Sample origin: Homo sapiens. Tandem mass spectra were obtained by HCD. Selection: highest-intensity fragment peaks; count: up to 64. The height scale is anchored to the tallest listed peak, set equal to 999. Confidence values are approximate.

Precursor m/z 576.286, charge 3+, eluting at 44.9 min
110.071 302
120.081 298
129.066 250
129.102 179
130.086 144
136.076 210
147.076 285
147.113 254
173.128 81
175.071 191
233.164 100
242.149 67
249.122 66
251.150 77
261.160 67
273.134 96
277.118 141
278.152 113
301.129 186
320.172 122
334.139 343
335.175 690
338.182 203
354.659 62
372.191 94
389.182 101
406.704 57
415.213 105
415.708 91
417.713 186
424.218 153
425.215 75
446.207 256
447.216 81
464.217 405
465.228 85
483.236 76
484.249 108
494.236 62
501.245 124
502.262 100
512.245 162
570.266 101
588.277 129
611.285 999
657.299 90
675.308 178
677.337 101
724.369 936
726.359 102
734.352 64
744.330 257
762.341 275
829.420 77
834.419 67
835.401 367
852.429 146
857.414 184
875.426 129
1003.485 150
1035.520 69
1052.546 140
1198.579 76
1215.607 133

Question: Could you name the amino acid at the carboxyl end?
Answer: Lysine (K)

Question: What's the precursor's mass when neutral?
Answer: 1725.836 Da; that is (m/z − 1.00728) times 3.

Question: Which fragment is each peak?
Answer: 147.113 = y1 +K, 278.152 = y2 +M, 335.175 = y3 +G, 464.217 = y4 +E, 611.285 = y5 +F, 724.369 = y6 +L, 852.429 = y7 +Q, 1052.546 = y9 +SL, 1215.607 = y10 +Y, 175.071 = b2 +SS, 512.245 = b5 +SLH, 675.308 = b6 +Y, 762.341 = b7 +S, 875.426 = b8 +L, 1003.485 = b9 +Q, 129.102 = y1-H2O, 130.086 = y1-NH3, 446.207 = y4-H2O, 834.419 = y7-H2O, 835.401 = y7-NH3, 417.713 = y7-H2O^2, 1035.520 = y9-NH3, 1198.579 = y10-NH3, 494.236 = b5-H2O, 657.299 = b6-H2O, 744.330 = b7-H2O, 857.414 = b8-H2O, 147.076 = a2, 484.249 = a5, 233.164 = int(LF-CO), 242.149 = int(LQ), 249.122 = int(FE-CO), 251.150 = int(LH), 261.160 = int(LF), 273.134 = int(HY-CO), 277.118 = int(FE), 301.129 = int(HY), 320.172 = int(SLH-H2O), 334.139 = int(FEG), 338.182 = int(SLH), 425.215 = int(SSLH), 501.245 = int(SLHY), 110.071 = immonium H, 120.081 = immonium F, 136.076 = immonium Y

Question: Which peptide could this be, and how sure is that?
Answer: SSSLHYSLQLFEGMK
Certainty: high
Also possible: none in contention

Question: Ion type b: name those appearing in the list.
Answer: b2, b5, b6, b7, b8 and b9.

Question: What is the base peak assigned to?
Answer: Peak m/z 611.285 -> y5: the last 5 residues (FEGMK), charge 1+.

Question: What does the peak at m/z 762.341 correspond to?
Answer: Ion: b7. m/z: 762.341. Corresponds to the first 7 residues (SSSLHYS), charge 1+.